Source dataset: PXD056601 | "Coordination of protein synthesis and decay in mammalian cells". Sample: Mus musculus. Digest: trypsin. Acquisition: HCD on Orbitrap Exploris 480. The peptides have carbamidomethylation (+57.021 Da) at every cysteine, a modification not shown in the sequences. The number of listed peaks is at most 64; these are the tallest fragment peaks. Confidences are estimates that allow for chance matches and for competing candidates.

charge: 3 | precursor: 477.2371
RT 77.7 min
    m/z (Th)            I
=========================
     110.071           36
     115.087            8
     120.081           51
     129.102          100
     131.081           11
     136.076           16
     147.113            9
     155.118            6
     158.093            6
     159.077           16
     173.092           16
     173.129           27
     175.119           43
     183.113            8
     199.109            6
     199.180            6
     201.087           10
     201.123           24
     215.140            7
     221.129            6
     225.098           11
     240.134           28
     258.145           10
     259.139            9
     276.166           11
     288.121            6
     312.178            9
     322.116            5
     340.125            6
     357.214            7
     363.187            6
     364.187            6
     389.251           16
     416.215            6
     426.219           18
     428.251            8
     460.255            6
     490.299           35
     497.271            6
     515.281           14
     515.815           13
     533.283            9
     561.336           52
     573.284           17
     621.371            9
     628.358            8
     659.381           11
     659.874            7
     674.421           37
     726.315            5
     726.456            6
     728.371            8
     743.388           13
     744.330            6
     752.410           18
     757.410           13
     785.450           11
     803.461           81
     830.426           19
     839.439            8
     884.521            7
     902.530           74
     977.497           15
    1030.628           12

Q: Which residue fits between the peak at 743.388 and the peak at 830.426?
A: Spacing 87.038 -> serine (S), residue mass 87.032.

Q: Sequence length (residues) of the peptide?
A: Residue count: 12.

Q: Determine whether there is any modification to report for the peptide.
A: No reportable modification.

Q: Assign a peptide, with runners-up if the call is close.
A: LDSHFSGLFNHR
Match probability: 99%
Runners-up: none in contention

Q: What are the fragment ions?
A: imm. H = 110.071, imm. F = 120.081, y1-NH3 = 158.093, y1 = 175.119, a2 = 201.123, int SGL-H2O = 240.134, int SGL = 258.145, y2 = 312.178, int DSH-H2O = 322.116, int DSH = 340.125, y3 = 426.219, y4 = 573.284, b7-H2O = 726.315, y6 = 743.388, b7 = 744.330, y7 = 830.426, y8 = 977.497

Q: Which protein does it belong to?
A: E3 ubiquitin-protein ligase TRIM47 (Trim47, Q8C0E3), residues 600 to 611.